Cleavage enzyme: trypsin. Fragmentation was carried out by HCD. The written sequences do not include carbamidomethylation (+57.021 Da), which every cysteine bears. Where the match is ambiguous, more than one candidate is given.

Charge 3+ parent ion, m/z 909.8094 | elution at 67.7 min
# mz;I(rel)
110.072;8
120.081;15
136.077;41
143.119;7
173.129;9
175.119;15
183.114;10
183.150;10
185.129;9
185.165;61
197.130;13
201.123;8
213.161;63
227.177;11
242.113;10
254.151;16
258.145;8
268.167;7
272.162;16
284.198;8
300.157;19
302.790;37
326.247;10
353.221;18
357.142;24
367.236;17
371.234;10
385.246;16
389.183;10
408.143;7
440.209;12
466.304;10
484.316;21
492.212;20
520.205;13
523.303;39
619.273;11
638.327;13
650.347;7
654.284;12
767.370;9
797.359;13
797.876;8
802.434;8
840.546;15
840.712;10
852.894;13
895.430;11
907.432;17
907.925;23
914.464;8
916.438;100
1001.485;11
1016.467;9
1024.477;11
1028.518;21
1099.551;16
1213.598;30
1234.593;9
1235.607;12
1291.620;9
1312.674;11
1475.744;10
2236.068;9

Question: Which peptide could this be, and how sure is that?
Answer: VLLSAIEGIPGSDYVNANYIDGYRK
Confidence: 99%
Also possible: none found

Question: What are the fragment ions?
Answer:
523.303 y4
638.327 y5
914.464 y7
1028.518 y8
1099.551 y9
1213.598 y10
1312.674 y11
1475.744 y12
916.438 y16²⁺
1001.485 y18²⁺
213.161 b2
326.247 b3
484.316 b5
907.432 y16-H2O²⁺
907.925 y16-NH3²⁺
466.304 b5-H2O
185.165 a2
173.129 int(LS-CO)
183.114 int(LS-H2O)
185.129 int(AI)
201.123 int(LS)
227.177 int(LL)
242.113 int(PGS)
254.151 int(LSA-H2O)
268.167 int(GIP)
272.162 int(LSA)
300.157 int(IEG)
357.142 int(PGSD)
385.246 int(LLSA)
492.212 int(DYVN)
520.205 int(PGSDY)
619.273 int(PGSDYV)
136.077 imm Y

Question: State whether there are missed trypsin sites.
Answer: missed=1; after R24.